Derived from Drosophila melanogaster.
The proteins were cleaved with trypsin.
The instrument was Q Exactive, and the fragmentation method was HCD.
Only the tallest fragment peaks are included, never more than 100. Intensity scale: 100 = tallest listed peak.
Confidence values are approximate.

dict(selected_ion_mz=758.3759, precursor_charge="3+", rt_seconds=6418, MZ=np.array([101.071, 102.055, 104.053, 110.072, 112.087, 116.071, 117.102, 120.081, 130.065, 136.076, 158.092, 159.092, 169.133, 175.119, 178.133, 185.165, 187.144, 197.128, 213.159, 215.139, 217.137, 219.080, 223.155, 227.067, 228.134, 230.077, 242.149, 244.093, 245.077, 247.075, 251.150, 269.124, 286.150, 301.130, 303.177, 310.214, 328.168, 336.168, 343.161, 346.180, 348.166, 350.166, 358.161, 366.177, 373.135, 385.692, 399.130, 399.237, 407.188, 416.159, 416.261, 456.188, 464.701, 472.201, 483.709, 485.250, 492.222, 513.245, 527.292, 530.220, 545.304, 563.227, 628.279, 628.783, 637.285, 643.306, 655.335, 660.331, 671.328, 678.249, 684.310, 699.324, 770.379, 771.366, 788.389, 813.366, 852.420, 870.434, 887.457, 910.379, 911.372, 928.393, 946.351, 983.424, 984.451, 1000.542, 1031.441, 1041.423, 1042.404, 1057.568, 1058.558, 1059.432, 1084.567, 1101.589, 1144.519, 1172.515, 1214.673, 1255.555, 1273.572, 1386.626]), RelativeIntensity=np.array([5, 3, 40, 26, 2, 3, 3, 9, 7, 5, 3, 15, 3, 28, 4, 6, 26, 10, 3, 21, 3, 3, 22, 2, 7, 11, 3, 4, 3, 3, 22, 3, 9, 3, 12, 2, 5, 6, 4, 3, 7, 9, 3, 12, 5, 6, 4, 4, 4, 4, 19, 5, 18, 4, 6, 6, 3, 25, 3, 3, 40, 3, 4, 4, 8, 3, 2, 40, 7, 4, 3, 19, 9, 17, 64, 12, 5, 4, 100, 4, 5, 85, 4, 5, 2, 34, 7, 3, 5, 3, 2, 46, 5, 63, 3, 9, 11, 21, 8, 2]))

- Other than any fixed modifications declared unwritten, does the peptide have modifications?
  No modifications to list.

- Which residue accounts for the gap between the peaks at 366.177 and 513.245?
  For a gap of 147.068, the match is phenylalanine (F), with residue mass 147.068.

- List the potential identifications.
  1) HIDFWNDMITIVQDELQR [0.99]

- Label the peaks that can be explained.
  101.07 immonium Q; 102.06 immonium E; 104.05 immonium M; 110.07 immonium H; 112.09 immonium R-17; 120.08 immonium F; 158.09 y1-17; 159.09 immonium W; 175.12 y1; 185.17 int IV-28; 187.14 int IT-28; 197.13 int IT-18; 213.16 int IV; 215.14 int IT; 219.08 int DM-28; 223.16 a2; 227.07 int DE-18; 228.13 int VQ; 230.08 int ND; 242.15 int LQ; 244.09 int QD; 245.08 int DE; 247.08 int DM; 251.15 b2; 286.15 y2-17; 301.13 int WN; 303.18 y2; 328.17 int MIT-18; 343.16 int VQD; 346.18 int MIT; 348.17 b3-18; 350.17 b5^2+; 358.16 int DEL; 366.18 b3; 373.14 int QDE; 385.69 y6-18^2+; 399.24 y3-17; 407.19 b6^2+; 416.16 int WND; 416.26 y3; 456.19 b7-17^2+; 464.70 b7^2+; 472.20 int VQDE; 485.25 a4; 513.25 b4; 527.29 y4-18; 530.22 b8^2+; 545.30 y4; 563.23 int DFWN; 628.28 b10-18^2+; 628.78 b10-18^2+ isotope; 637.29 b10^2+; 643.31 y5-17; 660.33 y5; 671.33 a5; 699.32 b5; 770.38 y6-18; 771.37 y6-17; 788.39 y6; 813.37 b6; 870.43 y7-17; 887.46 y7; 910.38 b7-18; 911.37 b7-17; 928.39 b7; 1000.54 y8; 1031.44 a8; 1041.42 b8-18; 1042.40 b8-17; 1059.43 b8; 1084.57 y9-17; 1101.59 y9; 1144.52 a9; 1172.52 b9; 1214.67 y10; 1255.56 b10-18; 1273.57 b10

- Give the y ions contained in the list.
  y1, y2, y3, y4, y5, y6, y7, y8, y9 and y10.

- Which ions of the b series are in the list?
  b2, b3, b4, b5, b6, b7, b8, b9 and b10.

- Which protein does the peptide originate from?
  Splicing factor Cactin (cactin, Q9VR99), residues 336 to 353 (not unique: other genes encoding it, 2).